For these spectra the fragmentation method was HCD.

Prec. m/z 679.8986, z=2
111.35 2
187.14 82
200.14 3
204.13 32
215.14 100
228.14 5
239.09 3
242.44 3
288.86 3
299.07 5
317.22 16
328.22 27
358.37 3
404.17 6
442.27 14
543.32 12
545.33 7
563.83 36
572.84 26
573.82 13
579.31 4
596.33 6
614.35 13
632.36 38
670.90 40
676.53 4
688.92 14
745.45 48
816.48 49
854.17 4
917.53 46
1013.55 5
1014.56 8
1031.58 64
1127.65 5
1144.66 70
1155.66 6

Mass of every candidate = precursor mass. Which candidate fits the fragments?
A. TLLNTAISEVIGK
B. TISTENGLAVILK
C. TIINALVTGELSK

Answer: A, TLLNTAISEVIGK. Ion matches (b and y): 16 for A, 3 for B and 7 for C.

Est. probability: 0.99
Explained peaks:
- a(2), 187.14
- internal-LN-CO, 200.14
- y(2), 204.13
- b(2), 215.14
- internal-LN, 228.14
- y(3), 317.22
- b(3), 328.22
- b(4), 442.27
- b(5), 543.32
- y(5), 545.33
- y(11)-H2O^2, 563.83
- y(11)^2, 572.84
- b(6), 614.35
- y(6), 632.36
- parent-H2O^2, 670.90
- y(7), 745.45
- y(8), 816.48
- y(9), 917.53
- y(10)-H2O, 1013.55
- y(10)-NH3, 1014.56
- y(10), 1031.58
- y(11), 1144.66
- b(11), 1155.66